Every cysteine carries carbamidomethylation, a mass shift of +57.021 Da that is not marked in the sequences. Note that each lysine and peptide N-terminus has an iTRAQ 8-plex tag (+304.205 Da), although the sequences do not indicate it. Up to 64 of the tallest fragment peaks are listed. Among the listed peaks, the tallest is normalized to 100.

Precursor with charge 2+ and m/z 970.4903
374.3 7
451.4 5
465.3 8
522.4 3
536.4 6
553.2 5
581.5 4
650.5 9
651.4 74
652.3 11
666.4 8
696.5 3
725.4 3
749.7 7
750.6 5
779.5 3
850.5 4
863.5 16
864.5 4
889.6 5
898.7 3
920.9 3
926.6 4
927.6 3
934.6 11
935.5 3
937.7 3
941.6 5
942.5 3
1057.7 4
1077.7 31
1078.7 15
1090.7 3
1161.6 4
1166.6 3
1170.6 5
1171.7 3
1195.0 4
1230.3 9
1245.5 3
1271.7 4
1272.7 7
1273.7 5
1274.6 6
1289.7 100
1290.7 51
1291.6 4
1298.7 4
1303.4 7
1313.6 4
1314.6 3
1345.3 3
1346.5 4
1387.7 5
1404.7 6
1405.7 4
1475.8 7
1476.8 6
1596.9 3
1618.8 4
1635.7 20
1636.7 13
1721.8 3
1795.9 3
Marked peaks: 553.2 y4; 666.4 y5; 779.5 y6; 850.5 y7; 1077.7 y9; 1289.7 y11; 1404.7 y12; 1475.8 y13; 465.3 b1; 536.4 b2; 651.4 b3; 863.5 b5; 1090.7 b7; 1161.6 b8; 1274.6 b9; 1271.7 y11-H2O; 1272.7 y11-NH3; 652.3 b3 M+1; 864.5 b5 M+1; 1078.7 y9 M+1; 1273.7 y11-NH3 M+1; 1290.7 y11 M+1; 1405.7 y12 M+1; 1476.8 y13 M+1
Ranking: {"CADPDLNAILYTNR": "secure"}
Monoisotopic mass: 1938.9776 Da; Precursor mass error: -6.0 ppm; Matched intensity: 66%; Cleavages seen: 8 of 13; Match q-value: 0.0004; Source protein: Tetratricopeptide repeat domain 4 (Ttc4, A0ABK0LB98); Neutral mass: 1938.966 Da

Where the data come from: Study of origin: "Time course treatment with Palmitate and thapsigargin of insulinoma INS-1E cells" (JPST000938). The sample originates from Rattus rattus. The sample: material: INS-1E insulinoma cells; strain: INS-1E. Digested with trypsin. Which instrument and fragmentation? LTQ Orbitrap Velos and CID. MS2 resolution: low (0.5 m/z tolerance).